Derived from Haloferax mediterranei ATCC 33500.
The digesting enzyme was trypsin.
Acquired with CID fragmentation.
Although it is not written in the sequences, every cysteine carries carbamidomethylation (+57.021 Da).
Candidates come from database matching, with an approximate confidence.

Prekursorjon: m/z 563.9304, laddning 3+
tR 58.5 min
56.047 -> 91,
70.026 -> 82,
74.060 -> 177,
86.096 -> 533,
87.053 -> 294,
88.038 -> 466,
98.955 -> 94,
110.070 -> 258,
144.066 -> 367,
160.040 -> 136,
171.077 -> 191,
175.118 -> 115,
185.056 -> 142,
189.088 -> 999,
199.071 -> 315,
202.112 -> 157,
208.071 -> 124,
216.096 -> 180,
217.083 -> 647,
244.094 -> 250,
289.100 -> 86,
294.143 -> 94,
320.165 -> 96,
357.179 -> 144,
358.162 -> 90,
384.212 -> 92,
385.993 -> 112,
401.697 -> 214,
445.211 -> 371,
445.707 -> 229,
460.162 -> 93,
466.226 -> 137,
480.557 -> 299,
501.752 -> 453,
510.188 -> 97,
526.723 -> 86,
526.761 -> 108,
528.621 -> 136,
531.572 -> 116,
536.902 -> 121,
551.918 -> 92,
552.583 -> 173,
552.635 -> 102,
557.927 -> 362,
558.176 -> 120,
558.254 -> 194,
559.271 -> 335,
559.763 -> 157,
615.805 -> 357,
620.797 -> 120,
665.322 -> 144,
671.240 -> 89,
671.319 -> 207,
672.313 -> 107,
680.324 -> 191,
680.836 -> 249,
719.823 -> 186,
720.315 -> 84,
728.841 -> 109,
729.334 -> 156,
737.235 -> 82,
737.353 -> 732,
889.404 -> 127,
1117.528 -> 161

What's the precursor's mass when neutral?
Result 1688.769 Da; calc: (m/z − 1.00728) × 3.

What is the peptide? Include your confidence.
DTNELDLSHDEFVR
Match confidence: 0.99

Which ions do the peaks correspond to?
[(175.118, "y(1)"), (665.322, "y(5)"), (401.697, "y(6)++"), (889.404, "y(7)"), (445.211, "y(7)++"), (501.752, "y(8)++"), (1117.528, "y(9)"), (559.271, "y(9)++"), (615.805, "y(10)++"), (680.324, "y(11)++"), (737.353, "y(12)++"), (217.083, "b(2)"), (460.162, "b(4)"), (671.319, "y(11)-H2O++"), (728.841, "y(12)-NH3++"), (199.071, "b(2)-H2O"), (671.240, "b(6)-NH3"), (88.038, "a(1)"), (189.088, "a(2)"), (557.927, "parent-H2O+++"), (558.254, "parent-NH3+++"), (216.096, "int(TN)"), (244.094, "int(NE)"), (358.162, "int(ELD)"), (74.060, "imm T"), (86.096, "imm L/I"), (110.070, "imm H")]

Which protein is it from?
Nucleotide pyrophosphatase (HFX_1590, I3R4Y6), residues 73 to 86.

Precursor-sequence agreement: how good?
m/z calculated: 563.9287. Resulting error: +3.1 ppm.